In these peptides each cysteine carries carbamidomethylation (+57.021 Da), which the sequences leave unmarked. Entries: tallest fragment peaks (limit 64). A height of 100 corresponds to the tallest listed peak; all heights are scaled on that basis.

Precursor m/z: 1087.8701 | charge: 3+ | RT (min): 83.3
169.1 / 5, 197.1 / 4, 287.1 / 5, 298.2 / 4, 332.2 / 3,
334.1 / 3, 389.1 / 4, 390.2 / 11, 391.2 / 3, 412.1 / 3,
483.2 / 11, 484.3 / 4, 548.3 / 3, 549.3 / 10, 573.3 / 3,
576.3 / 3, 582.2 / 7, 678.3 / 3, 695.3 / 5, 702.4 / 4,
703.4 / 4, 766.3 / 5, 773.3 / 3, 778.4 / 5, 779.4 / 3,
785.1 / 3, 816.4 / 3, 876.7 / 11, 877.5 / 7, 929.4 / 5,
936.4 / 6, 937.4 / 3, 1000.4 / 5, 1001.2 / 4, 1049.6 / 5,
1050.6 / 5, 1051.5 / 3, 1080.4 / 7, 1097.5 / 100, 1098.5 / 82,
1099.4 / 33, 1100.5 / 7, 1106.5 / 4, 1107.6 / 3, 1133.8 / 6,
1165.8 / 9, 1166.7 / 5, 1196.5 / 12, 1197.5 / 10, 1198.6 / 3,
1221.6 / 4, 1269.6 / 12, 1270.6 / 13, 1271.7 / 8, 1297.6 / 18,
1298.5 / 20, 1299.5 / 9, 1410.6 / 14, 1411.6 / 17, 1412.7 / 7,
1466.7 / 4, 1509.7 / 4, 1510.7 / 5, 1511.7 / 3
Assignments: y3+ +SQR = 390.2, y6+ +FND = 766.3, y7+ +Y = 929.4, y8+ +A = 1000.4, y9+ +P = 1097.5, y9++ = 549.3, y10+ +V = 1196.5, y11+ +T = 1297.6, y12+ +I = 1410.6, y13+ +V = 1509.7, b3+ +MKE = 389.1, b5+ +IA = 573.3, b5++ = 287.1, b6+ +E = 702.4, b7+ +A = 773.3, b8+ +Y = 936.4, b9+ +L = 1049.6, b10+ +G = 1106.5, b11+ +Y = 1269.6, b16++ = 876.7, y3+ iso1 = 391.2, b8+ iso1 = 937.4, y8+ iso1 = 1001.2, y9+ iso1 = 1098.5, b10+ iso1 = 1107.6, y10+ iso1 = 1197.5
Rank 1: MKEIAEAYLGYPVTN(deam)AVITVPAYFNDSQR
Reliability: 80%
Precursor neutral mass: 3260.588 Da

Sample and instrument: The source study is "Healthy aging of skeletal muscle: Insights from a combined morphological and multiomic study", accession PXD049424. Sampled organism(s): Homo sapiens. Recorded for this sample: material: skeletal muscle biopsy; clinical group: healthy (no neuromuscular disorder); extract: whole tissue protein lysate, tryptic digest. Proteins were proteolysed with trypsin. Spectra from Orbitrap Fusion Lumos, fragmentation method HCD. Low-resolution MS/MS; allow 0.5 m/z on fragment masses.